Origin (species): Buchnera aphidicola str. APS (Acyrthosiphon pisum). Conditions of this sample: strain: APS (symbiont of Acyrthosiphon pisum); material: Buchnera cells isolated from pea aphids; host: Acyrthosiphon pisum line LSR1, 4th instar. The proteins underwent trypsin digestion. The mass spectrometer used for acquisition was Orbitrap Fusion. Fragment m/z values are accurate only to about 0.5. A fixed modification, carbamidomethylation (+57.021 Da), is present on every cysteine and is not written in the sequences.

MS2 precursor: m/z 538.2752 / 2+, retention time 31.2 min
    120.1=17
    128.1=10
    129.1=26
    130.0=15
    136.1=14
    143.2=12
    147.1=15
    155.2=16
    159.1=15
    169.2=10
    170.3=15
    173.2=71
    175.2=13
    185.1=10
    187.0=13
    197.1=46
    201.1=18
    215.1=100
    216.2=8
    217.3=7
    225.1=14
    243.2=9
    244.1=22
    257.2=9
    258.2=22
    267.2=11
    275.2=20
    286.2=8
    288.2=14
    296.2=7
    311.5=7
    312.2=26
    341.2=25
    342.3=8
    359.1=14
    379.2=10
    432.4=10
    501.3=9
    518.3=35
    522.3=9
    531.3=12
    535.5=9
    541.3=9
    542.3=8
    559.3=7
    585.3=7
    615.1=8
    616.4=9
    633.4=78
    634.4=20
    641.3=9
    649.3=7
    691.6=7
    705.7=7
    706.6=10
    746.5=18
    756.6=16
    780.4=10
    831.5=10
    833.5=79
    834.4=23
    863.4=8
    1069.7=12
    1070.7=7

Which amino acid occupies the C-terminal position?
It is lysine (K).

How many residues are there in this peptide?
9 residues in total.

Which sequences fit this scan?
EISIDGWQK
P(correct): 0.99

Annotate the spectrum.
147.1 (y1), 275.2 (y2), 518.3 (y4), 633.4 (y5), 746.5 (y6), 833.5 (y7), 243.2 (b2), 129.1 (y1-H2O), 257.2 (y2-H2O), 258.2 (y2-NH3), 501.3 (y4-NH3), 225.1 (b2-H2O), 312.2 (b3-H2O), 215.1 (a2), 159.1 (imm(W)), 634.4 (y5 13C), 834.4 (y7 13C)

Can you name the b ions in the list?
b2.

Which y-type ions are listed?
y1, y2, y4, y5, y6 and y7.

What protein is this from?
1-(5-phosphoribosyl)-5-[(5-phosphoribosylamino)methylideneamino] imidazole-4-carboxamide isomerase (hisA, P57205), residues 139 to 147.